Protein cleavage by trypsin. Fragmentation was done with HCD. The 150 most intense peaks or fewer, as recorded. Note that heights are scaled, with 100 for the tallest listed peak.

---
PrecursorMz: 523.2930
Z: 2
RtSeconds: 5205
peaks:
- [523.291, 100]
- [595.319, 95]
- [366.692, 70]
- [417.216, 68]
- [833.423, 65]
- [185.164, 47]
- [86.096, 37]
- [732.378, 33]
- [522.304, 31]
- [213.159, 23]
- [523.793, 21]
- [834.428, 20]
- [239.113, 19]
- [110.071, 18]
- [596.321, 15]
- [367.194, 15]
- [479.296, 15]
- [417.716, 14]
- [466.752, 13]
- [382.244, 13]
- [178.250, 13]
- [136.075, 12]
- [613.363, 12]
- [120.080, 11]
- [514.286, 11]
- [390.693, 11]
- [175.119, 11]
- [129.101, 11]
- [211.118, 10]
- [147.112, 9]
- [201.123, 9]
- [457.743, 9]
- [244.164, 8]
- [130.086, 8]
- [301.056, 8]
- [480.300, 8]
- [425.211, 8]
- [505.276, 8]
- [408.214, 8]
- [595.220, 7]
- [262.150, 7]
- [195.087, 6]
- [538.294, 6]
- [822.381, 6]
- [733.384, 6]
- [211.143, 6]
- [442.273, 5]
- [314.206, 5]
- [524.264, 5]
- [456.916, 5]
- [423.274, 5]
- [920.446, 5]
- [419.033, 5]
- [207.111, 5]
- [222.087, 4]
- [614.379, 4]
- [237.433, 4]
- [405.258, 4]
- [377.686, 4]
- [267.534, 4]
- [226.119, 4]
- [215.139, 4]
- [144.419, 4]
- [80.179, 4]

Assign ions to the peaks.
ion	m/z
imm. L/I	86.096
imm. H	110.071
imm. Y	136.075
y(1)	175.119
a(2)	185.164
internal-HG	195.087
internal-VT	201.123
internal-TH-CO	211.118
b(2)	213.159
internal-TH	239.113
y(2)	262.150
b(3)	314.206
y(6)++	366.692
y(6)++ isotope	367.194
y(7)-H2O++	408.214
y(7)++	417.216
y(7)++ isotope	417.716
y(3)	425.211
y(8)-H2O++	457.743
y(8)++	466.752
precursor-H2O++	514.286
precursor++	523.291
precursor++ isotope	523.793
y(4)	538.294
y(5)	595.319
y(5) isotope	596.321
y(6)	732.378
y(6) isotope	733.384
y(7)	833.423
y(7) isotope	834.428

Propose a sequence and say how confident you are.
LVTHGIYSR (prob. 99%)